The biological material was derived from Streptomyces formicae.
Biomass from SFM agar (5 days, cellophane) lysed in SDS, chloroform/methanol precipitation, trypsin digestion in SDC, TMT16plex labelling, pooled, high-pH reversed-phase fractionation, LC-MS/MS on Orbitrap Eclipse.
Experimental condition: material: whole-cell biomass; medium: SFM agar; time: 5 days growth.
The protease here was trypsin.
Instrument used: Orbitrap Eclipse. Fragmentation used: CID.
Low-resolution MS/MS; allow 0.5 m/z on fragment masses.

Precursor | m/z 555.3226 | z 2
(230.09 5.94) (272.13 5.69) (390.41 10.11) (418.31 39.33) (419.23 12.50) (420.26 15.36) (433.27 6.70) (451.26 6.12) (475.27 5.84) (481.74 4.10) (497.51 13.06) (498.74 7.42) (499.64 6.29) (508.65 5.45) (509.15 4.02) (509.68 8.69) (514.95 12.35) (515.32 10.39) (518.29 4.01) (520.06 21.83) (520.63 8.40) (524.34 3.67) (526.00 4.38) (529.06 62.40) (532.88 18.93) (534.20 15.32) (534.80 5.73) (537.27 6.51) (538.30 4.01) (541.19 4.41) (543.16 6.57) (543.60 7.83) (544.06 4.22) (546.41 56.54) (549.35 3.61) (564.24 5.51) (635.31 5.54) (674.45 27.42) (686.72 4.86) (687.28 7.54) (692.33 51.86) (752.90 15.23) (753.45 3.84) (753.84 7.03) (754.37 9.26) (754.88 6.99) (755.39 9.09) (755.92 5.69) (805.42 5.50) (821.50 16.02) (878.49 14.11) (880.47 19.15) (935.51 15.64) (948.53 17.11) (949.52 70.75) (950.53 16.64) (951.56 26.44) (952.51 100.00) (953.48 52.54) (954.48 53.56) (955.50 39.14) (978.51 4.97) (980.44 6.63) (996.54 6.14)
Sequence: [TMTpro]-IGAQFGGR, 99%
Error: -0.7 ppm; Explained intensity: 19%; Backbone bonds with an ion: 7 of 7; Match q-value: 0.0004; Protein match: Chromosomal replication initiator protein DnaA (dnaA, A0A291QBA1); Protein positions: 557-564; Taxon: Streptomyces formicae; Measured neutral mass: 1108.631 Da; Order not shown by the fragments: none
Ions assigned: y5 564.24, y6 635.31, y7 692.33, b1 418.31, b2 475.27, b4 674.45, b5 821.50, b6 878.49, b7 935.51, y3-NH3 272.13, a1 390.41, a3 518.29